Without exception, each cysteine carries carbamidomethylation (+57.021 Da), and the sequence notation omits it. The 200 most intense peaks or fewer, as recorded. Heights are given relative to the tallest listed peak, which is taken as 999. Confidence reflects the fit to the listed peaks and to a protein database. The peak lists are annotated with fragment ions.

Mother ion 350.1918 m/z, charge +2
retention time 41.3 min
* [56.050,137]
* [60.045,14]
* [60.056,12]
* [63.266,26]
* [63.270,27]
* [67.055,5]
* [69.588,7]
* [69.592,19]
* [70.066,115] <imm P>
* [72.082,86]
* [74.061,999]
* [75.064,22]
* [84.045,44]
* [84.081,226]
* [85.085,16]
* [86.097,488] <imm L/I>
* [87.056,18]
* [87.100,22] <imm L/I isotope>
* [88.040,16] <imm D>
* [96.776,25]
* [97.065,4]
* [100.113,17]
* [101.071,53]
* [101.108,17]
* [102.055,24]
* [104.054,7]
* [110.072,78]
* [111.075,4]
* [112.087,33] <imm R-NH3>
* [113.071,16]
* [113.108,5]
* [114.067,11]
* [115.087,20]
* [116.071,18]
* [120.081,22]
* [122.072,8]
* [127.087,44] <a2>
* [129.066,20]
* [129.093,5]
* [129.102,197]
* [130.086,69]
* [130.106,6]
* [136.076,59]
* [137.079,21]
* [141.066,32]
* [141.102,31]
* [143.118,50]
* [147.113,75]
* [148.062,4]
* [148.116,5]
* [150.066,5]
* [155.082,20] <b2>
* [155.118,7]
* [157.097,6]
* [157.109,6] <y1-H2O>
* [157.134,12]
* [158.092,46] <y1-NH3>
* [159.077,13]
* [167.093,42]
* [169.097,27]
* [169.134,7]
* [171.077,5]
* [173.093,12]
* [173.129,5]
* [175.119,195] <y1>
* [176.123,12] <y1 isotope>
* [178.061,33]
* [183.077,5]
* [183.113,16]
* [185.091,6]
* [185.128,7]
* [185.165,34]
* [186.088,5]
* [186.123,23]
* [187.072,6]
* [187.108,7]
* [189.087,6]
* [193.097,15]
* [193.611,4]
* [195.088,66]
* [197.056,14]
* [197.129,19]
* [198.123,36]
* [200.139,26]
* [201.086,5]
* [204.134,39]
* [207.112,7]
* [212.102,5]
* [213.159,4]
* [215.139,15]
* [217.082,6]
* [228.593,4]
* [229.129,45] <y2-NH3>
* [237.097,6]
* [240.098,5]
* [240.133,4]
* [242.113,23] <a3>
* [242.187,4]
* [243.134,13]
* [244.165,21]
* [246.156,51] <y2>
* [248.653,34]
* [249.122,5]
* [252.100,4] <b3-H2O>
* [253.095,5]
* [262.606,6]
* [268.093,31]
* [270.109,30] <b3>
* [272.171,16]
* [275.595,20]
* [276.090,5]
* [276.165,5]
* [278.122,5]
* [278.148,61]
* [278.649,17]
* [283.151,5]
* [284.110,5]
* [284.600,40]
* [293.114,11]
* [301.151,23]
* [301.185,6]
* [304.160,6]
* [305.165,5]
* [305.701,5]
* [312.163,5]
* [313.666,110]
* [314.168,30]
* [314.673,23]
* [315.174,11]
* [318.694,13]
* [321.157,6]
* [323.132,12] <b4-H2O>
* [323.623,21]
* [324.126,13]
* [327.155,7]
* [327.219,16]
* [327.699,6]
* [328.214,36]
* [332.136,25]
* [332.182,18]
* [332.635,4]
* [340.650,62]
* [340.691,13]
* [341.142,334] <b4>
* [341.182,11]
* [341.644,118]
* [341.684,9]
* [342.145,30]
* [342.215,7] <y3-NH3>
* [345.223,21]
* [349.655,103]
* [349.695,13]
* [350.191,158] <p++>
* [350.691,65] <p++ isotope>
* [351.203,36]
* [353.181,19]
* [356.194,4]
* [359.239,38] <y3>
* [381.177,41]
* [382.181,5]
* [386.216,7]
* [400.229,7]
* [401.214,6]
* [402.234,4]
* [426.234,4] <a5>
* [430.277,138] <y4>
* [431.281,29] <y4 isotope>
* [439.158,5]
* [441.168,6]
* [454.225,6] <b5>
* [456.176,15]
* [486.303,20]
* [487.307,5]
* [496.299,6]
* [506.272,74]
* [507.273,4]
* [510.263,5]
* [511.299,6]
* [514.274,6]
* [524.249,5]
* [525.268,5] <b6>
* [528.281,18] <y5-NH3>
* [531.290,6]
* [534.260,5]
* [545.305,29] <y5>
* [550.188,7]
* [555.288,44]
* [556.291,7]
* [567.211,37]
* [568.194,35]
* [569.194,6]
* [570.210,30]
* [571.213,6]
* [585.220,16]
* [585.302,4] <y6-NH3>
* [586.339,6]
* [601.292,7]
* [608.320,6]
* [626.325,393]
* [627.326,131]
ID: PGDALAR
Chance of being right: 65%
Neutral mass: 698.369 Da

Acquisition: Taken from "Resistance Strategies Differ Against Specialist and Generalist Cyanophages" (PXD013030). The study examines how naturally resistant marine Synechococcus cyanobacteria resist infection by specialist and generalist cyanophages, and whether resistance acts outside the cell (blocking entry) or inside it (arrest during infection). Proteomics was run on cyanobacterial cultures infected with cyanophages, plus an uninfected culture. Sample details: organism: Synechococcus; treatment: cyanophage infection. The proteins had been digested by trypsin. Instrument and fragmentation method: Q Exactive, HCD.